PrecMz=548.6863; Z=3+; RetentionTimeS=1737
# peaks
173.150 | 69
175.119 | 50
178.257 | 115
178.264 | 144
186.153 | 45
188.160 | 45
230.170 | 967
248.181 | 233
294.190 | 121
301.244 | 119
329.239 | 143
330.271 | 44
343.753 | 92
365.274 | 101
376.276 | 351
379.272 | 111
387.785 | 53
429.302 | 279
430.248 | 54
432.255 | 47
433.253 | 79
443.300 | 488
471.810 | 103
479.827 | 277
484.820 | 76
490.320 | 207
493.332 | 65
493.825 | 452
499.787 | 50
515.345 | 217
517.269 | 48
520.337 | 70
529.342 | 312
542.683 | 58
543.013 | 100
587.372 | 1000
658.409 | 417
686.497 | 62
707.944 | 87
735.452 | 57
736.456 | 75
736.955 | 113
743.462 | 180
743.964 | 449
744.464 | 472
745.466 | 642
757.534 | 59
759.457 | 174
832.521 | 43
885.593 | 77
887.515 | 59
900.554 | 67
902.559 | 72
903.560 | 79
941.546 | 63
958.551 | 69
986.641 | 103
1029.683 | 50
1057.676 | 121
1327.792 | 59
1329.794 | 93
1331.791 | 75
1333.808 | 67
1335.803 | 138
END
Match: [TMT6plex]-VK[TMT6plex]AQTAPNK[TMT6plex]
Posterior probability: 99%
Molecular formula: C65[13C]12H133N16[15N]3O19; Precursor mass error: +1.9 ppm; Matched intensity: 57%; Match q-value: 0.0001; Measured neutral mass: 1643.037 Da
What each peak is:
  376.28 y1 +K[TMT6plex]
  490.32 y2 +N
  587.37 y3 +P
  294.19 y3^2+
  658.41 y4 +A
  759.46 y5 +T
  887.52 y6 +Q
  958.55 y7 +A
  329.24 b1 +[TMT6plex]-V
  686.50 b2 +K[TMT6plex]
  343.75 b2^2+
  757.53 b3 +A
  379.27 b3^2+
  885.59 b4 +Q
  443.30 b4^2+
  986.64 b5 +T
  493.83 b5^2+
  1057.68 b6 +A
  529.34 b6^2+
  484.82 b5-H2O^2+
  520.34 b6-H2O^2+
  301.24 a1
  1029.68 a6
  542.68 p-H2O^3+
  543.01 p-NH3^3+
  429.30 int K[TMT6plex]A
  230.17 tag ion

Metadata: Sample from Cricetulus griseus. Recorded for this sample: tmt channels: CHO-K1-IgG cells, CHL-YN-IgG cells, lung tissue (triplicates); fraction: 24. Enzyme: trypsin. Acquisition details: instrument Orbitrap Fusion Lumos, fragmentation HCD.